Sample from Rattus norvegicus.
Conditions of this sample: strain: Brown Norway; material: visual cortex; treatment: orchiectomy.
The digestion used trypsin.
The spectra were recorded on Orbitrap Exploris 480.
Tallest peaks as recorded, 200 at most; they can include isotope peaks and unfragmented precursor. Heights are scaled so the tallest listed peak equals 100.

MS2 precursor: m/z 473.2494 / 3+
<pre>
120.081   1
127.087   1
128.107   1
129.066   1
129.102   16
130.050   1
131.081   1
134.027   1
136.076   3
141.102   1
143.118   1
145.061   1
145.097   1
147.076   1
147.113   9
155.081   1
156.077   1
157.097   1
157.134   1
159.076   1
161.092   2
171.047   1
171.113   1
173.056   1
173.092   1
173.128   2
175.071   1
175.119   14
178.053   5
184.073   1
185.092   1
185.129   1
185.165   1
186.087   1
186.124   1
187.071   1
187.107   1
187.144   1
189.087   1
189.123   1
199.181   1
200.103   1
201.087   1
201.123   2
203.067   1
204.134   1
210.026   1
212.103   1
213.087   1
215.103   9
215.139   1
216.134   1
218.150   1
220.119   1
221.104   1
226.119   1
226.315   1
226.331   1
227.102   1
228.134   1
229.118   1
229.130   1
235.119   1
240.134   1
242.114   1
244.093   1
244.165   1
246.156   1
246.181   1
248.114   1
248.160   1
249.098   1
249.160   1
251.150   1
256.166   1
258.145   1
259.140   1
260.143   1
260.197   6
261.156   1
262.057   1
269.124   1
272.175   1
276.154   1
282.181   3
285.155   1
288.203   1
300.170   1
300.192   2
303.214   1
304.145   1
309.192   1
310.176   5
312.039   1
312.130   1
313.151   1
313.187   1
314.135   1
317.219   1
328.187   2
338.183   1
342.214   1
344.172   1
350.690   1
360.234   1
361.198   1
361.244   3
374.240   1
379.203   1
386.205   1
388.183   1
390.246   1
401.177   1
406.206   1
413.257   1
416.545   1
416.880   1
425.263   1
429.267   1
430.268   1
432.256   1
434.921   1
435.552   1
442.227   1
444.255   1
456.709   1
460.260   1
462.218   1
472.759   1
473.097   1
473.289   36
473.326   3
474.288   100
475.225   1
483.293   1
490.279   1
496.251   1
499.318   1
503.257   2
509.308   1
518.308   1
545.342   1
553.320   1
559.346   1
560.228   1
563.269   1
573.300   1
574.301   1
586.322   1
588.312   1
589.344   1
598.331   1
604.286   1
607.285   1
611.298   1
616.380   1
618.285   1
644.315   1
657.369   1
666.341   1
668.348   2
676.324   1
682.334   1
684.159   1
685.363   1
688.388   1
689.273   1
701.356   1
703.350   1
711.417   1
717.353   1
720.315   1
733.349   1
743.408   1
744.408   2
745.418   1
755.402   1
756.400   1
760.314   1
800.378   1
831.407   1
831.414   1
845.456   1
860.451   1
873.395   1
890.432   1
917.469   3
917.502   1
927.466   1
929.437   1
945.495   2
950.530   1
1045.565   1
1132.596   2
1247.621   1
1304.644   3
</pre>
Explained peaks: 175.119: y1; 917.469: y8; 1304.644: y12; 1132.596: y10; 303.214: y2; 1045.565: y9; 432.256: y3; 616.380: y5; 143.118: a2; 171.113: b2; 1247.621: y11; 860.451: y7; 545.342: y4; 258.145: a3; 644.315: y12-NH3++; 873.395: b9; 435.552: y12+++; 416.545: y11+++; 416.880: y11+++ isotope
Proposed peptides:
1. IGN[Deamidated]SKGDEALEKR, very likely, 95%
PTMs: deamidation on N3 | Monoisotopic mass: 1416.7209 Da | Mass error: +3.9 ppm | Explained intensity: 10% | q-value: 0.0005 | Precursor neutral mass: 1416.726 Da